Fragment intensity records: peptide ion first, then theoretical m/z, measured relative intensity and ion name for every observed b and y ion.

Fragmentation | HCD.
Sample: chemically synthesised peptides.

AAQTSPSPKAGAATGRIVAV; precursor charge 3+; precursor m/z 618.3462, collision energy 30
118.086   0.07 "y_1";
143.081   0.19 "b_2";
189.123   0.10 "y_2";
271.140   0.21 "b_3";
288.192   0.01 "y_3";
372.188   0.10 "b_4";
459.220   0.08 "b_5";
557.341   0.09 "y_12^2";
605.867   0.44 "y_13^2";
614.398   0.12 "y_6";
649.383   0.10 "y_14^2";
697.909   1.00 "y_15^2";
715.446   0.17 "y_7";
741.425   0.67 "y_16^2";
786.483   0.12 "y_8";
791.949   0.93 "y_17^2";
832.958   0.07 "b_18^2";
855.979   0.17 "y_18^2";
857.520   0.04 "y_9";
868.452   0.05 "b_9";
868.476   0.05 "b_19^2";
891.497   0.03 "y_19^2";
914.542   0.17 "y_10";
985.579   0.13 "y_11";
1113.674   0.02 "y_12";
1210.727   0.05 "y_13";
1297.759   0.02 "y_14"

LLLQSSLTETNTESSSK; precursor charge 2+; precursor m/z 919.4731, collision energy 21
147.113   0.04 "y_1";
227.175   0.49 "b_2";
234.145   0.10 "y_2";
321.177   0.12 "y_3";
340.259   0.20 "b_3";
408.209   0.24 "y_4";
468.318   0.32 "b_4";
537.251   0.10 "y_5";
555.350   0.20 "b_5";
638.299   0.12 "y_6";
642.382   0.15 "b_6";
685.818   0.01 "y_13^2";
749.847   0.43 "y_14^2";
752.342   0.21 "y_7";
755.466   0.23 "b_7";
806.389   0.88 "y_15^2";
853.390   0.45 "y_8";
856.514   0.13 "b_8";
862.931   0.06 "y_16^2";
982.432   0.47 "y_9";
985.556   0.08 "b_9";
1083.480   1.00 "y_10";
1086.604   0.05 "b_10";
1196.564   0.38 "y_11";
1200.647   0.02 "b_11";
1283.596   0.48 "y_12";
1301.695   0.03 "b_12";
1370.628   0.74 "y_13";
1430.737   0.06 "b_13";
1498.687   0.22 "y_14";
1517.769   0.03 "b_14";
1611.771   0.09 "y_15";
1691.833   0.02 "b_16"

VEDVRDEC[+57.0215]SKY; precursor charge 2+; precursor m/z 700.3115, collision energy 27
182.081   0.07 "y_1";
229.118   0.25 "b_2";
310.176   0.23 "y_2";
344.145   0.13 "b_3";
397.208   0.11 "y_3";
443.214   0.02 "b_4";
502.211   0.03 "b_8^2";
528.743   0.67 "y_8^2";
545.727   0.03 "b_9^2";
557.239   0.09 "y_4";
586.256   0.18 "y_9^2";
599.315   0.09 "b_5";
609.775   0.45 "b_10^2";
650.777   0.16 "y_10^2";
686.281   0.10 "y_5";
714.342   0.18 "b_6";
801.308   0.04 "y_6";
843.384   0.29 "b_7";
957.409   0.06 "y_7";
1003.415   0.47 "b_8";
1056.478   0.07 "y_8";
1090.447   1.00 "b_9";
1171.505   0.15 "y_9";
1218.542   0.13 "b_10"

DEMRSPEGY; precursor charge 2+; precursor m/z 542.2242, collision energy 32
182.081   0.94 "y_1";
239.103   0.78 "y_2";
245.077   0.33 "b_2";
310.129   0.01 "b_5^2";
358.655   0.03 "b_6^2";
368.145   0.02 "y_3";
423.177   0.02 "b_7^2";
451.687   0.02 "b_8^2";
465.198   0.08 "y_4";
532.218   0.26 "b_4";
552.230   0.06 "y_5";
619.250   0.30 "b_5";
708.331   0.28 "y_6";
716.303   0.04 "b_6";
839.372   0.69 "y_7";
845.346   1.00 "b_7";
902.367   0.61 "b_8";
968.414   0.01 "y_8"